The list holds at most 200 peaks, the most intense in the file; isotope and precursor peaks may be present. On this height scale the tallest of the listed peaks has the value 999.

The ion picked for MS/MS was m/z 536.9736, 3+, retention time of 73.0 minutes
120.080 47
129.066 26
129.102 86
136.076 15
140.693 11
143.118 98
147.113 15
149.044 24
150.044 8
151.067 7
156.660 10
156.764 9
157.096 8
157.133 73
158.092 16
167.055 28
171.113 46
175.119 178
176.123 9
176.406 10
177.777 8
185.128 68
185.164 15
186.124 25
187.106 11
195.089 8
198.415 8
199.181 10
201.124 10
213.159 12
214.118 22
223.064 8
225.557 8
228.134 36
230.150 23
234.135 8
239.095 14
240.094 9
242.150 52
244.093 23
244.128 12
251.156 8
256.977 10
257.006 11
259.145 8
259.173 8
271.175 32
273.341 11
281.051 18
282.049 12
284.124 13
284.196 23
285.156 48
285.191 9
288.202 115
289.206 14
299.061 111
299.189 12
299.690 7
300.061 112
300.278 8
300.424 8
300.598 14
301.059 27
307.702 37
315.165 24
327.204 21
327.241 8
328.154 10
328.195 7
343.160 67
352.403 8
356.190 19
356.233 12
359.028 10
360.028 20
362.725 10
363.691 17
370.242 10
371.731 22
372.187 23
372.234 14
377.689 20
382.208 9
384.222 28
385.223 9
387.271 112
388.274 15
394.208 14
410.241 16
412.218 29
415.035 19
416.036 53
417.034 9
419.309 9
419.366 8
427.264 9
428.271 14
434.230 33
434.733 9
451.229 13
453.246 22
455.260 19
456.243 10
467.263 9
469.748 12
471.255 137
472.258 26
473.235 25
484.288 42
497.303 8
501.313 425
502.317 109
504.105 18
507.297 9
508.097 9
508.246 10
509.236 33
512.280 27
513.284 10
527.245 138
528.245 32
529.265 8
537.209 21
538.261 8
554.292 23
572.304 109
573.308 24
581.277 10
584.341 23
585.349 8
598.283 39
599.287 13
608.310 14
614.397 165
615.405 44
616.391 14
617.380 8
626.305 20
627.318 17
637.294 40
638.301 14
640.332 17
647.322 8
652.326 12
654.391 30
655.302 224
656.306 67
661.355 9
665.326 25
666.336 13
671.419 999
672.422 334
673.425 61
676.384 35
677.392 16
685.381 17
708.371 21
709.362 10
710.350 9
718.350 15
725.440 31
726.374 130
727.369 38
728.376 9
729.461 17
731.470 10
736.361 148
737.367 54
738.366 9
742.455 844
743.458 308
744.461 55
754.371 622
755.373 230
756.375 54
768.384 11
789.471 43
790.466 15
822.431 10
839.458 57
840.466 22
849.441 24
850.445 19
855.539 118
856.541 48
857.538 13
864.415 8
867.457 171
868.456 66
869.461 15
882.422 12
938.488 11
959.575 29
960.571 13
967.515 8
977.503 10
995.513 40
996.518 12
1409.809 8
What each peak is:
175.119	y1 +R
288.202	y2 +L
387.271	y3 +V
501.313	y4 +N
614.397	y5 +L
307.702	y5 2+
671.419	y6 +G
742.455	y7 +A
371.731	y7 2+
855.539	y8 +I
428.271	y8 2+
284.124	b3 +[Gln->pyro-Glu]-QAT
412.218	b4 +K
527.245	b5 +D
598.283	b6 +A
655.302	b7 +G
328.154	b7 2+
754.371	b8 +V
377.689	b8 2+
867.457	b9 +I
434.230	b9 2+
938.488	b10 +A
469.748	b10 2+
995.513	b11 +G
661.355	b14 2+ +LNV
158.092	y1-NH3
271.175	y2-NH3
370.242	y3-NH3
484.288	y4-NH3
299.189	y5-NH3 2+
654.391	y6-NH3
1409.809	y14-NH3
394.208	b4-H2O
509.236	b5-H2O
637.294	b7-H2O
736.361	b8-H2O
849.441	b9-H2O
977.503	b11-H2O
384.222	a4
726.374	a8
839.458	a9
967.515	a11
129.066	int AG
129.102	int GV-CO
143.118	int GL-CO
157.096	int GV
157.133	int IA-CO
171.113	int GL
185.128	int IA
185.164	int VI-CO
186.124	int NV-CO
213.159	int VI
214.118	int NV
228.134	int LN
230.150	int TK
242.150	int IAG
244.093	int DAG
244.128	int KD
284.196	int VIA
285.156	int GLN
315.165	int KDA
327.204	int LNV
343.160	int DAGV
356.190	int AGLN
372.187	int KDAG
176.123	y1 13C
289.206	y2 13C
299.690	y5-NH3 2+ 13C
372.234	y7 2+ 13C
385.223	a4 13C
388.274	y3 13C
434.733	b9 2+ 13C
502.317	y4 13C
528.245	b5 13C
599.287	b6 13C
615.405	y5 13C
638.301	b7-H2O 13C
656.306	b7 13C
672.422	y6 13C
673.425	y6 13C2
737.367	b8-H2O 13C
738.366	b8-H2O 13C2
743.458	y7 13C
744.461	y7 13C2
755.373	b8 13C
756.375	b8 13C2
840.466	a9 13C
850.445	b9-H2O 13C
856.541	y8 13C
857.538	y8 13C2
868.456	b9 13C
869.461	b9 13C2
996.518	b11 13C
Interpretation: [Gln->pyro-Glu]-QATKDAGVIAGLNVLR
How sure: 99%
Chemical formula: C70H121N21O22; Calculated mass: 1607.8995 Da; Error: -0.3 ppm; Bonds covered: 13 of 15; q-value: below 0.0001

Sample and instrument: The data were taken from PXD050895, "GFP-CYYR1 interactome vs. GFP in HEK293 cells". Sample from Homo sapiens. GFP-Trap pull-down from transfected HEK293 lysates, on-bead trypsin/LysC digestion, C18 StageTip desalting; nanoLC (50 cm C18, 91 min gradient) on Q Exactive HF-X, data-dependent top-20 HCD, label-free quantification. Recorded for this sample: strain: HEK293; material: cell lysate; extract: GFP-Trap affinity pull-down. Protein digestion was performed with trypsin. Fragmentation: HCD; instrument: Q Exactive HF-X.